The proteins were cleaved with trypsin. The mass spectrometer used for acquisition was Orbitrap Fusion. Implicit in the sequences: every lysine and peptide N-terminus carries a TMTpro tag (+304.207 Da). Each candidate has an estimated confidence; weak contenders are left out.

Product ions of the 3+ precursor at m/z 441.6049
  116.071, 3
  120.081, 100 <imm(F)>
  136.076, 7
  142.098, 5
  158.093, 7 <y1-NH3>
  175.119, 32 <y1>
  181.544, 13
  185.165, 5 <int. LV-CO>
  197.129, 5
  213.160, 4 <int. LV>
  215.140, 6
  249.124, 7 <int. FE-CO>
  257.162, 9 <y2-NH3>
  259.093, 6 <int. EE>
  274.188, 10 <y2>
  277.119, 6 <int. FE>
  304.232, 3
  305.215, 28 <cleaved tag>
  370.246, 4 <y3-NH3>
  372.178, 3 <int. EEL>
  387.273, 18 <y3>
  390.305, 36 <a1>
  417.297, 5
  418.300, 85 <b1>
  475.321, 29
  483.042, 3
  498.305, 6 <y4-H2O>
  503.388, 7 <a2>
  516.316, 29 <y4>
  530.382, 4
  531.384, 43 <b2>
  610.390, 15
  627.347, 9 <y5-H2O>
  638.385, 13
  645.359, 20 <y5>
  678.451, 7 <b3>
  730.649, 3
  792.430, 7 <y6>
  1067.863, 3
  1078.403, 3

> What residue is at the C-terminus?
It is arginine (R).

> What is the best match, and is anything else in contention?
LLFEELVR
Estimated probability: 0.99

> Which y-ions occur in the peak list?
y1, y2, y3, y4, y5 and y6.

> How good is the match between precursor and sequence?
A theoretical m/z of 441.6050 puts the error at -0.1 ppm.

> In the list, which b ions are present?
b1, b2 and b3.

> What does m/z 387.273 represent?
Identity of m/z 387.273: y3 - the last 3 residues (LVR), charge 1+.